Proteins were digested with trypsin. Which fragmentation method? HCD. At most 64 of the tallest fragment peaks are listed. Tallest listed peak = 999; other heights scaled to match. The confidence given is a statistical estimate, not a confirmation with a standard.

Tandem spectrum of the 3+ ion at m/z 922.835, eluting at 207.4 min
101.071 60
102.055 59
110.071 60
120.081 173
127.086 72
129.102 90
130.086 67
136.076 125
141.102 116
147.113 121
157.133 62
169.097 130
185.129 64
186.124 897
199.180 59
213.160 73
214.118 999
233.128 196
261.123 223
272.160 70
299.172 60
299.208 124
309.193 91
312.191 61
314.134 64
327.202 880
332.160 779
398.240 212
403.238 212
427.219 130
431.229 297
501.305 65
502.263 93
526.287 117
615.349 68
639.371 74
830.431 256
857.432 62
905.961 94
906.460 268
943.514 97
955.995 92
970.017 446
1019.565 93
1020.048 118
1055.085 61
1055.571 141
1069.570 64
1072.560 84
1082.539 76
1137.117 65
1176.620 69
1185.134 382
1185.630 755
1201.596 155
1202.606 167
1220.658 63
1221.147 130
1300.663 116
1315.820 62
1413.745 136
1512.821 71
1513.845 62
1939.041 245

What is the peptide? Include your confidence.
NVLAPYAVPSELVLVEEIPRNQMGK - 0.99

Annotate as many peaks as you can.
147.113 y1, 830.431 y7, 943.514 y8, 1072.560 y9, 1201.596 y10, 1300.663 y11, 1413.745 y12, 1512.821 y13, 1939.041 y17, 970.017 y17++, 1019.565 y18++, 1055.085 y19++, 1185.134 y21++, 1220.658 y22++, 214.118 b2, 327.202 b3, 398.240 b4, 129.102 y1-H2O, 130.086 y1-NH3, 1176.620 y21-NH3++, 309.193 b3-H2O, 186.124 a2, 299.208 a3, 141.102 int AP-CO, 157.133 int LA-CO, 169.097 int AP, 185.129 int LA, 213.160 int VL, 233.128 int PY-CO, 261.123 int PY, 314.134 int PSE, 332.160 int APY, 427.219 int PSEL, 431.229 int PYAV, 526.287 int PSELV, 639.371 int PSELVL, 101.071 immonium Q, 102.055 immonium E, 136.076 immonium Y, 1185.630 y21++ 13C, 1202.606 y10 13C